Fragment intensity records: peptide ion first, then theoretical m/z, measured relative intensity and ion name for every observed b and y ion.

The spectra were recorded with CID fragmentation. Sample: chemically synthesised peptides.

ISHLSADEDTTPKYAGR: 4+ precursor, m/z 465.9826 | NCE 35
152.092 1 y3^2
175.119 3 y1
201.123 4 b2
226.137 3 b4^2
231.134 1 y6^3
232.140 1 y2
233.624 3 y4^2
269.653 3 b5^2
297.672 3 y5^2
298.500 1 y8^3
303.178 3 y3
305.171 2 b6^2
338.182 8 b3
346.198 18 y6^2
362.685 31 b7^2
396.722 14 y7^2
418.198 29 y11^3
427.206 11 b8^2
441.877 7 y12^3
447.246 66 y8^2
451.266 14 b4
484.720 15 b9^2
504.759 100 y9^2
508.583 5 y14^3
520.251 5 b14^3
535.243 2 b10^2
538.298 12 b5
554.269 10 y15^3
562.937 4 b16^3
569.280 44 y10^2
585.767 1 b11^2
594.336 2 y5
609.336 17 b6
626.794 64 y11^2
634.294 1 b12^2
662.312 25 y12^2
691.389 4 y6
698.341 4 b13^2
705.828 13 y13^2
724.362 10 b7
762.370 7 y14^2
779.873 1 b14^2
792.436 1 y7
815.391 1 b15^2
830.900 1 y15^2
843.902 1 b16^2
853.405 2 b8
893.484 1 y8
968.432 1 b9
1008.511 1 y9
1069.480 1 b10
1170.527 1 b11

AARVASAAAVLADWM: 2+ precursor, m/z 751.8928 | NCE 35
299.183 2 b3
314.182 1 b7^2
336.138 12 y2
349.701 1 b8^2
385.219 1 b9^2
398.251 2 b4
434.754 5 b10^2
451.165 7 y3
469.288 5 b5
491.296 7 b11^2
522.202 12 y4
526.814 7 b12^2
556.320 4 b6
584.328 15 b13^2
627.357 18 b7
635.286 56 y5
677.367 58 b14^2
680.856 1 y13^2
698.394 15 b8
716.374 6 y14^2
734.354 15 y6
769.432 21 b9
805.391 7 y7
868.500 100 b10
876.428 4 y8
947.466 3 y9
981.584 46 b11
1034.498 4 y10
1052.621 27 b12
1105.535 1 y11
1167.648 32 b13
1204.603 1 y12
1353.727 1 b14
1360.704 1 y13

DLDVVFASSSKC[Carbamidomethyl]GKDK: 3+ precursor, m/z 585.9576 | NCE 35
195.621 1 y3^2
224.132 1 y4^2
229.118 8 b2
262.140 1 y2
304.147 1 y5^2
344.145 13 b3
368.195 1 y6^2
390.235 1 y3
443.214 6 b4
447.256 1 y4
455.227 3 y8^2
498.743 4 y9^2
534.261 7 y10^2
542.282 7 b5
575.293 5 b11^2
607.287 2 y5
607.795 16 y11^2
655.308 3 b12^2
657.330 44 y12^2
683.819 1 b13^2
689.350 6 b6
706.864 24 y13^2
735.382 2 y6
760.388 2 b7
764.377 100 y14^2
805.380 7 b15^2
820.919 2 y15^2
822.414 3 y7
847.420 1 b8
909.446 1 y8
934.452 1 b9
996.478 1 y9
1021.484 1 b10
1067.515 1 y10
1214.583 1 y11
1313.652 1 y12

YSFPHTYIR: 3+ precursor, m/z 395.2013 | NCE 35
175.119 2 y1
226.137 1 y3^2
251.103 18 b2
276.661 1 y4^2
288.203 2 y2
316.645 8 b5^2
345.190 32 y5^2
367.169 7 b6^2
393.716 1 y6^2
451.266 3 y3
467.251 74 y7^2
495.224 1 b4
505.243 1 b8^2
510.767 100 y8^2
552.314 11 y4
632.283 1 b5
689.373 1 y5
786.426 2 y6

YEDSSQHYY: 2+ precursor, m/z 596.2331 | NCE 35
182.081 2 y1
293.113 38 b2
345.145 8 y2
349.151 1 y5^2
392.667 1 y6^2
408.140 14 b3
424.164 1 b7^2
450.180 1 y7^2
482.203 11 y3
495.172 6 b4
505.696 11 b8^2
514.701 2 y8^2
582.204 2 b5
610.262 4 y4
697.294 14 y5
710.263 3 b6
784.326 20 y6
847.322 9 b7
899.353 100 y7
1010.385 8 b8
1028.396 7 y8

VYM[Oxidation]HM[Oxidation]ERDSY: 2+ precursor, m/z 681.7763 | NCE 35
263.139 11 b2
269.113 4 y2
335.146 1 y5^2
408.663 1 y6^2
410.174 14 b3
412.159 1 b6^2
477.193 25 y7^2
490.210 13 b7^2
540.241 28 y4
547.723 93 b8^2
550.710 82 y8^2
591.239 100 b9^2
632.242 75 y9^2
669.284 30 y5
694.269 12 b5
816.319 40 y6
823.311 13 b6
953.378 68 y7
979.412 2 b7
1094.439 2 b8
1100.414 21 y8
1181.471 1 b9
1263.477 1 y9

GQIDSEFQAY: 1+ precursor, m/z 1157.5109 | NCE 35
381.177 1 y3
414.198 1 b4
501.230 1 b5
528.245 4 y4
630.273 8 b6
657.288 1 y5
744.320 3 y6
777.341 17 b7
859.347 4 y7
905.400 35 b8
972.431 4 y8
976.437 100 b9
1100.490 1 y9

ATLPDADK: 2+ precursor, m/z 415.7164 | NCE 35
147.113 1 y1
173.092 17 b2
262.140 1 y2
273.132 1 y5^2
286.176 4 b3
329.674 31 y6^2
333.177 1 y3
383.229 1 b4
448.204 1 y4
498.256 1 b5
545.257 100 y5
569.293 1 b6
658.341 58 y6
684.320 1 b7
759.388 2 y7

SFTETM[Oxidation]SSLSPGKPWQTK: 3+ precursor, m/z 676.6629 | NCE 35
235.108 5 b2
248.160 1 y2
330.179 1 y5^2
336.155 2 b3
376.219 1 y3
394.227 1 y6^2
465.198 1 b4
471.264 8 y8^2
514.780 4 y9^2
562.298 1 y4
566.246 3 b5
571.322 6 y10^2
658.354 25 y12^2
659.351 13 y5
685.319 1 b13^2
713.281 1 b6
731.872 6 y13^2
733.845 1 b14^2
782.395 19 y14^2
787.446 1 y6
844.468 2 y7
846.917 23 y15^2
887.345 1 b8
890.914 3 b16^2
897.441 100 y16^2
941.438 3 b17^2
941.520 3 y8
1000.429 2 b9
1028.552 1 y9
1087.461 1 b10
1141.636 1 y10
1184.514 1 b11
1228.668 1 y11
1241.535 1 b12
1315.700 1 y12